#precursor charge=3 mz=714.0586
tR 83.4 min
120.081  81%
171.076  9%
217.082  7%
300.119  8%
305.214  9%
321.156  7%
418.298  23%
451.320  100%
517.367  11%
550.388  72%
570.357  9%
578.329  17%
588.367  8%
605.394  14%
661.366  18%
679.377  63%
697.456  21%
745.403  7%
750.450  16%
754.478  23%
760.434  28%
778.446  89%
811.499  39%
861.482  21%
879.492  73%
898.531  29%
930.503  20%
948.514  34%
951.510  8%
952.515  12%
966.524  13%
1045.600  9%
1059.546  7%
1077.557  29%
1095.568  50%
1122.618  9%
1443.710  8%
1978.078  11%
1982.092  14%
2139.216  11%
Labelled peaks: y1 +K[TMTpro] at 451.320 | y2 +V at 550.388 | y3 +F at 697.456 | y4 +G at 754.478 | y5 +G at 811.499 | y6 +S at 898.531 | y7 +F at 1045.600 | b1 +[TMTpro]-I at 418.298 | b2 +C[Carbamidomethyl] at 578.329 | b3 +T at 679.377 | b4 +V at 778.446 | b5 +T at 879.492 | b6 +S at 966.524 | b7 +E at 1095.568 | b11 at 1443.710 | b3-H2O at 661.366 | b4-H2O at 760.434 | b5-H2O at 861.482 | b6-H2O at 948.514 | b7-H2O at 1077.557 | a4 at 750.450 | int SE at 217.082 | imm F at 120.081 | cleaved tag at 305.214
What it could be:
1) [TMTpro]-IC[Carbamidomethyl]TVTSEFSGGFVK[TMTpro]	99%
PTMs: a TMTpro tag on the N-terminus, carbamidomethylation on C2 and a TMTpro tag on K14; Calculated monoisotopic mass: 2139.1531 Da; Bond coverage: 13 of 13; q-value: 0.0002; Source protein: NACHT and WD repeat domain containing 2 (Nwd2, A0A0G2JZT1); Residues: 1145-1158; Neutral mass: 2139.154 Da; Residues whose order the peaks leave open: none

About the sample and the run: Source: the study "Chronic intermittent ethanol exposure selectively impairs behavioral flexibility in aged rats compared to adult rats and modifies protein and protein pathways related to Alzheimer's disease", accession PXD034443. Material from Rattus norvegicus was analysed. Recorded for this sample: material: hippocampus; time: aged (70 weeks old at start); tmt mix: ethanol gavage and water gavage rats; fraction: 11. enzyme=trypsin. The spectra were recorded on Q Exactive HF.